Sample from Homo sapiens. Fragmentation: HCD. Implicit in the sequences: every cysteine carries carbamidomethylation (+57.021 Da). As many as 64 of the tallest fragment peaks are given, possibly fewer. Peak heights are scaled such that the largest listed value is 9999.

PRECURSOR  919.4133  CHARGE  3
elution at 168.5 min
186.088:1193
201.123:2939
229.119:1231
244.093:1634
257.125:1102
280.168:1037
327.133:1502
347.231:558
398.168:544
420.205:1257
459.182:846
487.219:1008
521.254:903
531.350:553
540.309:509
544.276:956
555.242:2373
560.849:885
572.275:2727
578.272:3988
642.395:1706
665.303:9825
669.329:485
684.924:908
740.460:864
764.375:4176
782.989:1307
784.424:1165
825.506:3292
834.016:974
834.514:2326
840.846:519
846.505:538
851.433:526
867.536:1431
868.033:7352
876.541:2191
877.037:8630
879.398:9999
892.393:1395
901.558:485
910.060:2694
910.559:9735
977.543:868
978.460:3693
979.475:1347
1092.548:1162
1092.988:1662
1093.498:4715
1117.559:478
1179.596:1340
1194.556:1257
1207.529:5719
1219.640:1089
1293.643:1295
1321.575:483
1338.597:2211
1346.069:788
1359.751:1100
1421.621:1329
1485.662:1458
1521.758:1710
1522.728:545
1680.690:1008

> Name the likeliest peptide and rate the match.
ANASDLPLSIECFMNDVDVSGTMNR
Conf.: 0.99

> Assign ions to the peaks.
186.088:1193 b2
201.123:2939 internal LS
229.119:1231 internal DL
244.093:1634 ?
257.125:1102 b3
280.168:1037 ?
327.133:1502 b4-NH3
347.231:558 ?
398.168:544 ?
420.205:1257 y3
459.182:846 b5
487.219:1008 ?
521.254:903 y4
531.350:553 ?
540.309:509 ?
544.276:956 a6
555.242:2373 b6-NH3
560.849:885 ?
572.275:2727 b6
578.272:3988 y5
642.395:1706 ?
665.303:9825 y6
669.329:485 b7
684.924:908 ?
740.460:864 ?
764.375:4176 y7
782.989:1307 ?
784.424:1165 ?
825.506:3292 ?
834.016:974 ?
834.514:2326 ?
840.846:519 ?
846.505:538 ?
851.433:526 b9-H2O
867.536:1431 ?
868.033:7352 ?
876.541:2191 ?
877.037:8630 ?
879.398:9999 y8
892.393:1395 ?
901.558:485 ?
910.060:2694 ?
910.559:9735 ?
977.543:868 ?
978.460:3693 y9
979.475:1347 ?
1092.548:1162 ?
1092.988:1662 y19 2+
1093.498:4715 y10
1117.559:478 ?
1179.596:1340 ?
1194.556:1257 ?
1207.529:5719 y11
1219.640:1089 ?
1293.643:1295 ?
1321.575:483 y12-NH3
1338.597:2211 y12
1346.069:788 ?
1359.751:1100 ?
1421.621:1329 ?
1485.662:1458 y13
1521.758:1710 ?
1522.728:545 ?
1680.690:1008 ?

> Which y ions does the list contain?
y3, y4, y5, y6, y7, y8, y9, y10, y11, y12, y13 and y19.